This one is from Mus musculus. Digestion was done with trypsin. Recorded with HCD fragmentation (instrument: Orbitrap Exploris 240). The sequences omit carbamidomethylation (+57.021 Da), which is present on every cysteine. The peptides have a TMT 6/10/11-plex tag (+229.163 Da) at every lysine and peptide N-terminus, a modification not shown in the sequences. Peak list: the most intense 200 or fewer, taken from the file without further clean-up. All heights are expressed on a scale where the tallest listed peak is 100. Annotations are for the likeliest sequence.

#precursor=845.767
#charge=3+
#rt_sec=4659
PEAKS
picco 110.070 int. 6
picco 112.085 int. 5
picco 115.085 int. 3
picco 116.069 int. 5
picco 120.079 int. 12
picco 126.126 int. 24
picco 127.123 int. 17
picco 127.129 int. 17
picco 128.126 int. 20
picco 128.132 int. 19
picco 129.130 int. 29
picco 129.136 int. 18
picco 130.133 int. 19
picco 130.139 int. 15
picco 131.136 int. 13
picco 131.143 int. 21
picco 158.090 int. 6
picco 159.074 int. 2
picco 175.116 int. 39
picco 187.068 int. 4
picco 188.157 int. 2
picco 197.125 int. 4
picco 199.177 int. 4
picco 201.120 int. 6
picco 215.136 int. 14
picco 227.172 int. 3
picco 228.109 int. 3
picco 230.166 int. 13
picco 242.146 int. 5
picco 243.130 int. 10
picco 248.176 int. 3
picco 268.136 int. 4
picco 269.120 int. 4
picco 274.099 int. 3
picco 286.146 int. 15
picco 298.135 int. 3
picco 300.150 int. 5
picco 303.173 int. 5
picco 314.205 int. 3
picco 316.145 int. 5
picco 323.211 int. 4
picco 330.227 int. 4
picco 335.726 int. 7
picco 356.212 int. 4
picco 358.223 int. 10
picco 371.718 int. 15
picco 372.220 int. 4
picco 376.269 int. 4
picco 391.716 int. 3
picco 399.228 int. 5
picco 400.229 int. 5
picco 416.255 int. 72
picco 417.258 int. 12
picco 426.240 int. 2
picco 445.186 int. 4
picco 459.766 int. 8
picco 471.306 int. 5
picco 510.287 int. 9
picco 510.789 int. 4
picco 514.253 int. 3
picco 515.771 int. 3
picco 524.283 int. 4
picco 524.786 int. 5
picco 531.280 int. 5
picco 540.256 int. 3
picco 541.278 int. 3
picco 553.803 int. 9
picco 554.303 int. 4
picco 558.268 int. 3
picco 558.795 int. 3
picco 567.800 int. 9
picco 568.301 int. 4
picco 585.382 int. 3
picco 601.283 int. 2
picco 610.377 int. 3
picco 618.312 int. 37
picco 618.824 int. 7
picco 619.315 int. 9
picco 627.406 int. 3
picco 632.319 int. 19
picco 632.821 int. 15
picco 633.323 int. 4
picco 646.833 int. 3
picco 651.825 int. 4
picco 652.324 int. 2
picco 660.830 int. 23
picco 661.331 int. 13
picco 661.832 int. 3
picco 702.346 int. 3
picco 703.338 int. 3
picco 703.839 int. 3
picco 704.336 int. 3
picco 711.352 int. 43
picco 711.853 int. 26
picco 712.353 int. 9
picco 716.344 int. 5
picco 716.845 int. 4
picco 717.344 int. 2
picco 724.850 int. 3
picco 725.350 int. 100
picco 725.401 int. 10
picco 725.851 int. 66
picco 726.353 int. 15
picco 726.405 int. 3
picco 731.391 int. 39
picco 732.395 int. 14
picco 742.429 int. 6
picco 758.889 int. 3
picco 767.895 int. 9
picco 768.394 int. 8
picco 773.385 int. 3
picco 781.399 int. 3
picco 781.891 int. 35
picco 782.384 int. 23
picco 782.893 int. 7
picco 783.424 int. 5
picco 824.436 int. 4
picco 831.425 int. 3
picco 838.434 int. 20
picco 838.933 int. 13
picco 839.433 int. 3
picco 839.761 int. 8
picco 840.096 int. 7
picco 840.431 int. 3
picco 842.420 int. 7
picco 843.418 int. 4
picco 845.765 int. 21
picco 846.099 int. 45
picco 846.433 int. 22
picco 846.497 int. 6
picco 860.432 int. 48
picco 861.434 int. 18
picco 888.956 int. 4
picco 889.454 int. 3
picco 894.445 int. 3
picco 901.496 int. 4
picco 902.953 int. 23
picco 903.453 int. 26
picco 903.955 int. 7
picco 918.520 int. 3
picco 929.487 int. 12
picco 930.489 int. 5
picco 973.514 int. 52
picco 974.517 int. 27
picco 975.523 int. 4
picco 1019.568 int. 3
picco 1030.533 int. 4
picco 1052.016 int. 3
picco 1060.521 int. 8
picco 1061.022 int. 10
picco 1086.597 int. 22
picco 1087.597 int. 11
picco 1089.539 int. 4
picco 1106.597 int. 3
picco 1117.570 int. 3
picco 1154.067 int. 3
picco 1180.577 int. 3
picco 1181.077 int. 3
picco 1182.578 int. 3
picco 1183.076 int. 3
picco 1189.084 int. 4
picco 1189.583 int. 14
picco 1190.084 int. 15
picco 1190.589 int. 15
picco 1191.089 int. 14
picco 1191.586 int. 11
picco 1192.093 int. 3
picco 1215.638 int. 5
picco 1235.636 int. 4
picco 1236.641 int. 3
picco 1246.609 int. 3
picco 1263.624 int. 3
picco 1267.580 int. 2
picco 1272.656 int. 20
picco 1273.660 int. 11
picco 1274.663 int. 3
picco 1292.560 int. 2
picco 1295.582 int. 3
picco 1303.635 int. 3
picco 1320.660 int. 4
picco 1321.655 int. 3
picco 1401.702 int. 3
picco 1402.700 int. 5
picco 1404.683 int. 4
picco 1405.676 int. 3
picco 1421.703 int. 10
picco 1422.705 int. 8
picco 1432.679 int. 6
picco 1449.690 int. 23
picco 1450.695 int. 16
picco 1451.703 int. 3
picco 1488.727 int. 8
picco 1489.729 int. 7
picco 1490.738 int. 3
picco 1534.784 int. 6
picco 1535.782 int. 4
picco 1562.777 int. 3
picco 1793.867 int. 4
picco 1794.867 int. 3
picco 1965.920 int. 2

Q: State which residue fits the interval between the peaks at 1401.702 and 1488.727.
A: The peaks are 87.025 apart, matching serine (S) with residue mass 87.032.

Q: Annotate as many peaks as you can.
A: y1 +R (175.116) | y2 +Q (303.173) | y3 +I (416.255) | y4 +D (531.280) | y5 +S (618.312) | y6 +I (731.391) | y7 +E (860.432) | y8 +L (973.514) | y9 +I (1086.597) | y10 +E (1215.638) | y11 +G (1272.656) | y12 +E (1401.702) | y13 +S (1488.727) | y16 +GFT (1793.867) | y19^2 +LRD (1089.539) | b1 +Q (358.223) | b2 +L (471.306) | b3 +R (627.406) | b3^2 (314.205) | b4 +D (742.429) | b4^2 (371.718) | b7^2 +GFT (524.283) | b8^2 +S (567.800) | b9 +E (1263.624) | b9^2 (632.319) | b10 +G (1320.660) | b10^2 (660.830) | b11 +E (1449.690) | b11^2 (725.350) | b12 +I (1562.777) | b12^2 (781.891) | b13^2 +L (838.434) | b14^2 +E (902.953) | b17^2 +ISD (1060.521) | y1-NH3 (158.090) | y2-NH3 (286.146) | y3-NH3 (399.228) | y4-NH3 (514.253) | y5-NH3 (601.283) | y7-H2O (842.420) | b3-NH3 (610.377) | b4-NH3 (725.401) | b5-NH3^2 (391.716) | b6-NH3 (929.487) | b7-NH3 (1030.533) | b7-NH3^2 (515.771) | b8-NH3 (1117.570) | b8-H2O^2 (558.795) | b9-NH3 (1246.609) | b10-NH3 (1303.635) | b10-H2O^2 (651.825) | b11-NH3 (1432.679) | b11-H2O^2 (716.344) | b12-NH3^2 (773.385) | b14-NH3^2 (894.445) | b17-NH3^2 (1052.016) | a1 (330.227) | a9 (1235.636) | a11 (1421.703) | a12 (1534.784) | p-H2O^3 (839.761) | p^3 (845.765) | int EG-CO (159.074) | int EG (187.068) | int IL-CO (199.177) | int IS (201.120) | int EI-CO (215.136) | int IL (227.172) | int IQ (242.146) | int EI (243.130) | int SEG (274.099) | int ISD-H2O (298.135) | int GEI (300.150) | int ISD (316.145) | int EIL (356.212) | int EISD (445.186) | R-NH3 immonium (112.085) | F immonium (120.079) | intact tag (230.166) | reporter (126.126) | reporter (127.123) | reporter (127.129) | reporter (128.126) | reporter (128.132) | reporter (129.130) | reporter (129.136) | reporter (130.133) | reporter (130.139) | reporter (131.136) | reporter (131.143) | b4^2 M+1 (372.220) | y3 M+1 (417.258) | b7^2 M+1 (524.786) | b8^2 M+1 (568.301) | y5 M+1 (619.315) | b9^2 M+1 (632.821) | b9^2 M+2 (633.323) | b10-H2O^2 M+1 (652.324) | b10^2 M+1 (661.331) | b10^2 M+2 (661.832) | b11-H2O^2 M+1 (716.845) | b11-H2O^2 M+2 (717.344) | b11^2 M+1 (725.851) | b11^2 M+2 (726.353) | b4-NH3 M+1 (726.405) | y6 M+1 (732.395) | b13^2 M+1 (838.933) | b13^2 M+2 (839.433) | p-H2O^3 M+1 (840.096) | p-H2O^3 M+2 (840.431) | y7-H2O M+1 (843.418) | p^3 M+1 (846.099) | p^3 M+2 (846.433) | y7 M+1 (861.434) | b14^2 M+1 (903.453) | b14^2 M+2 (903.955) | b6-NH3 M+1 (930.489) | y8 M+1 (974.517) | y8 M+2 (975.523) | b17^2 M+1 (1061.022) | y9 M+1 (1087.597) | a9 M+1 (1236.641) | y11 M+1 (1273.660) | y11 M+2 (1274.663) | b10 M+1 (1321.655) | y12 M+1 (1402.700) | a11 M+1 (1422.705) | b11 M+1 (1450.695) | b11 M+2 (1451.703) | y13 M+1 (1489.729) | y13 M+2 (1490.738) | a12 M+1 (1535.782) | y16 M+1 (1794.867)

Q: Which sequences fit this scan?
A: QLRDGFTSEGEILEISDIQR
ID confidence: 99%

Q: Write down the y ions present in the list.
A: y1, y2, y3, y4, y5, y6, y7, y8, y9, y10, y11, y12, y13, y16 and y19.

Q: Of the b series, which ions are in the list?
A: b1, b2, b3, b4, b7, b8, b9, b10, b11, b12, b13, b14 and b17.